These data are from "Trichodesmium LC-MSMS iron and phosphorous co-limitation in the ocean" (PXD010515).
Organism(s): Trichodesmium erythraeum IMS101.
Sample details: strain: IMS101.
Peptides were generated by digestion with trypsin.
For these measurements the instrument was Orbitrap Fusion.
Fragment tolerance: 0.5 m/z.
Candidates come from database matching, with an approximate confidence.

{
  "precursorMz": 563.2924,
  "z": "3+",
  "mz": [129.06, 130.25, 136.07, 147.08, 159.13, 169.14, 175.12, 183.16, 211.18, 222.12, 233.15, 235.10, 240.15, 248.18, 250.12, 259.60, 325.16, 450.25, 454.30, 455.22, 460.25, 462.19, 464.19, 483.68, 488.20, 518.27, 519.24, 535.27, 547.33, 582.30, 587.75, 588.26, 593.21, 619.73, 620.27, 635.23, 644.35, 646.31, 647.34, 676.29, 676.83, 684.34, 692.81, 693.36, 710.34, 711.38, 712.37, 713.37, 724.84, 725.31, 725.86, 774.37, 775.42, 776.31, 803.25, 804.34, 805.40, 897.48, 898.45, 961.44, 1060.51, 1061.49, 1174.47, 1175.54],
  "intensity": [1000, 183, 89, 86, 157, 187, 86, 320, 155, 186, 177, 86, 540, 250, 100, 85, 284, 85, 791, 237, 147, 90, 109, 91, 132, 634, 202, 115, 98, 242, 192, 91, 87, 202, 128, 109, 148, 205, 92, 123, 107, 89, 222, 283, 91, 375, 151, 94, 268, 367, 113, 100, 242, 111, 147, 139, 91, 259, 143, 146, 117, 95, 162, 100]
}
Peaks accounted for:
y1 +R	175.12
y3 2+ +VM[Oxidation]	211.18
y4 +P	518.27
y5 +K	646.31
y6 +E	775.42
y7 +W	961.44
y9 2+ +NY	619.73
y10 2+ +L	676.29
y11 2+ +P	725.31
b2 +[Gln->pyro-Glu]-QK	240.15
b3 2+ +P	169.14
b4 +L	450.25
b11 2+	684.34
b2-H2O	222.12
b5-NH3	547.33
imm Y	136.07
imm W	159.13
y4 isotope	519.24
y5 isotope	647.34
y6 isotope	776.31
Peptide call: [Gln->pyro-Glu]-QKPLNYWEKPVM[Oxidation]R [0.99]
Modifications: cyclisation to pyroglutamate on the N-terminus and oxidation on M12
Elemental formula: C78H118N20O20S
Calculated monoisotopic mass: 1686.8552 Da
Share of listed intensity explained: 32%
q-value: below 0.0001
From protein: Methyltransferase type 11 (Tery_2173, Q113B9)
Precursor neutral mass: 1686.855 Da
Residues the ladder does not order: Q1-K2, N5-Y6